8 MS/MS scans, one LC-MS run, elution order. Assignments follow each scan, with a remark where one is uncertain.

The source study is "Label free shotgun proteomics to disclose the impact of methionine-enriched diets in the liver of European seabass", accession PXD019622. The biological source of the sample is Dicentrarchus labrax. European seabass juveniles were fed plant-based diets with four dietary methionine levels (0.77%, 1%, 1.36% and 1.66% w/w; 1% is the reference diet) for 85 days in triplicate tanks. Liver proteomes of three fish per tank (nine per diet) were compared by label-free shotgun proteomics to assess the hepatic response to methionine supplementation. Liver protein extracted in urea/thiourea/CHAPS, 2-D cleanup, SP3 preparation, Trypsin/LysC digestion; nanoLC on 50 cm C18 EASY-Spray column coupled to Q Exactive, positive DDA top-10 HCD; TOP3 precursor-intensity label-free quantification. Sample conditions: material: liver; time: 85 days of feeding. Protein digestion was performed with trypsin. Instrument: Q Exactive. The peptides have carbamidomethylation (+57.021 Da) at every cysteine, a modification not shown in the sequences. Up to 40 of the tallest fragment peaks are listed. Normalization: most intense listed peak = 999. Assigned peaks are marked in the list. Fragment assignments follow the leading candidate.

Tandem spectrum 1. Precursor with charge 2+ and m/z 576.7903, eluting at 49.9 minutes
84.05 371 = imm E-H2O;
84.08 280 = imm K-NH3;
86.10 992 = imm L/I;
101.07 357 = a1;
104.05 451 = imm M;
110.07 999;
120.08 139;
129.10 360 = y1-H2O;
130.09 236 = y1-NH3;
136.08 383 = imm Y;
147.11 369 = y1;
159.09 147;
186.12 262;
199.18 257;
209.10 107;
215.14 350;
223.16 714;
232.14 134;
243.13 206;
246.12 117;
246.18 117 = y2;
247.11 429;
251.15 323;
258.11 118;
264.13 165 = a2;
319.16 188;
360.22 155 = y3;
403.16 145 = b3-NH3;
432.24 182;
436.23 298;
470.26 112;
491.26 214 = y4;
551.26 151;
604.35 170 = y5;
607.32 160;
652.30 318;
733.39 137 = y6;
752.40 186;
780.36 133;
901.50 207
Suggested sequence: QYQELMNVK (99%)
Calculated mass: 1151.5645 Da; Precursor neutral mass: 1151.566 Da
Probably co-isolated: HIEVQILGDK, 2+, precursor 576.32. Ions: 251.15 -> b2, 319.16 -> y3, 432.24 -> y4, 607.32 -> b5, 901.50 -> y8

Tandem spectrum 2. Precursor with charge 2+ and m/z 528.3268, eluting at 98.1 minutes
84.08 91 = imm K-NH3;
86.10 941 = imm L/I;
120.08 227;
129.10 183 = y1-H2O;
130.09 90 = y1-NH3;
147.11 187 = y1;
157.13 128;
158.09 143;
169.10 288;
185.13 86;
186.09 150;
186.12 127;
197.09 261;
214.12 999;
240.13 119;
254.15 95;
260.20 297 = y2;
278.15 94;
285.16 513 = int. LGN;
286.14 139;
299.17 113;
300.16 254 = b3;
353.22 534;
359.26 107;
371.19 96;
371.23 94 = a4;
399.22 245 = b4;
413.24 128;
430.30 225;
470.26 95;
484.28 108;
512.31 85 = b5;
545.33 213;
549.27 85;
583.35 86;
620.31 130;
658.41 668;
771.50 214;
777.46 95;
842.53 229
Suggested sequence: AEVVLGNIIK (80%) or anything else (20%)
Precursor neutral mass: 1054.639 Da

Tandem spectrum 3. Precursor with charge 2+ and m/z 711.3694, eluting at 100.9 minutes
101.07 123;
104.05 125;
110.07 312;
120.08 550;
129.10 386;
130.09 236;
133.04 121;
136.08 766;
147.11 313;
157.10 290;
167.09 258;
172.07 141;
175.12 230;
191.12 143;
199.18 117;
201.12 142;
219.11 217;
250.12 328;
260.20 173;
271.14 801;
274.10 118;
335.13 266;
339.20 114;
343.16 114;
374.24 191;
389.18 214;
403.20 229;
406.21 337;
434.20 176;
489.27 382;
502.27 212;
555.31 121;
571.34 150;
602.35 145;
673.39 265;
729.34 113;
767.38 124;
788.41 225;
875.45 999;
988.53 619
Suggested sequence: unidentified
Precursor neutral mass: 1420.724 Da

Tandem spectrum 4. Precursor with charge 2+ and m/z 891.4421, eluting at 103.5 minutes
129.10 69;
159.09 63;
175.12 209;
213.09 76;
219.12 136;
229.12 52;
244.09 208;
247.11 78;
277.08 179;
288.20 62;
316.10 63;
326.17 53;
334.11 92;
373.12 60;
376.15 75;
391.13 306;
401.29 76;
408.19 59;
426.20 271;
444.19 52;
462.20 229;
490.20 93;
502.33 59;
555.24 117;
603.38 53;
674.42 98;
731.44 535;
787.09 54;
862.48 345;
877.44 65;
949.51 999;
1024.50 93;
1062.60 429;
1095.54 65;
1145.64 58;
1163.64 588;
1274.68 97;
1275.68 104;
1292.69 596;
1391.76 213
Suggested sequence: unassigned
Precursor neutral mass: 1780.870 Da

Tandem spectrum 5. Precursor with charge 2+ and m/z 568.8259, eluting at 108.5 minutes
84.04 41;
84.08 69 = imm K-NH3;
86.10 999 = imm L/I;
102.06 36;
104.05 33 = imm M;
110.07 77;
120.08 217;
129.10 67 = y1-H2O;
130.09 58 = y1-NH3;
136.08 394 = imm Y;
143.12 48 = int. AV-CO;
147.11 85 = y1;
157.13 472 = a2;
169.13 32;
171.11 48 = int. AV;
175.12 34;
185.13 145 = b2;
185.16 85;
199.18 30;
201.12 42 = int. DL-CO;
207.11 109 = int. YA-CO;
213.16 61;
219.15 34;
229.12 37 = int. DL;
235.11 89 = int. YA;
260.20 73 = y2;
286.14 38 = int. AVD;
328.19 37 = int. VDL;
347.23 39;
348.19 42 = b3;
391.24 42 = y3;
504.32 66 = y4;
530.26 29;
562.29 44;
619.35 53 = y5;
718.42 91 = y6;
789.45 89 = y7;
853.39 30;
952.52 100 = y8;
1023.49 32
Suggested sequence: AIYAVDLMLK (90%)
Calculated mass: 1135.6311 Da; Precursor neutral mass: 1135.637 Da

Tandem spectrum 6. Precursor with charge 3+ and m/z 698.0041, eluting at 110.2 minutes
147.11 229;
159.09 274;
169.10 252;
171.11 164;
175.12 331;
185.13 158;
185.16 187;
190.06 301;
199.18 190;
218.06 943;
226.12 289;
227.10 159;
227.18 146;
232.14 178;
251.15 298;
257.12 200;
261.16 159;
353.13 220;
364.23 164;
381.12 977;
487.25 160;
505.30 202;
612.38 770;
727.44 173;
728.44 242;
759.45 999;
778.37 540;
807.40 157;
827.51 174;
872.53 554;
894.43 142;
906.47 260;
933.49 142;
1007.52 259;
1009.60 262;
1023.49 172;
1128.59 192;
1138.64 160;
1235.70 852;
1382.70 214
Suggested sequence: unidentified
Precursor neutral mass: 2090.990 Da

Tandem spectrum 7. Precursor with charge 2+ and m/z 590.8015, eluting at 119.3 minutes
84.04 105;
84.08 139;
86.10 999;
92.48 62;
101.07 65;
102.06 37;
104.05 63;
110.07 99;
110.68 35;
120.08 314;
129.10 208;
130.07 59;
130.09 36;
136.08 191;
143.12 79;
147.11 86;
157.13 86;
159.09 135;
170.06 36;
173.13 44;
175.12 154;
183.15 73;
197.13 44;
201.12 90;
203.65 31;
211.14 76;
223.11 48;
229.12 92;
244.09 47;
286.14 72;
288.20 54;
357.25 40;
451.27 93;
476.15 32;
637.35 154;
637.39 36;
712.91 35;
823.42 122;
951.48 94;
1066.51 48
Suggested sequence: no reliable match
Precursor neutral mass: 1179.588 Da

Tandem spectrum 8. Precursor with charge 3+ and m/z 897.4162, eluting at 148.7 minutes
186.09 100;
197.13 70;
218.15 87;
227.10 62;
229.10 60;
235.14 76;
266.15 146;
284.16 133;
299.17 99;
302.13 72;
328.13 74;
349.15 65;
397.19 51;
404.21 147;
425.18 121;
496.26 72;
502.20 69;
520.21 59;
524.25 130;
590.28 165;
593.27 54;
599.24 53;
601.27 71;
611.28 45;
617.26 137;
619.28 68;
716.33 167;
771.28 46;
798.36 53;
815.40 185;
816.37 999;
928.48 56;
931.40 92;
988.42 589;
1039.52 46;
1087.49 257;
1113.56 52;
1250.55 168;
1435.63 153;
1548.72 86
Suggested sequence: not identified
Precursor neutral mass: 2689.227 Da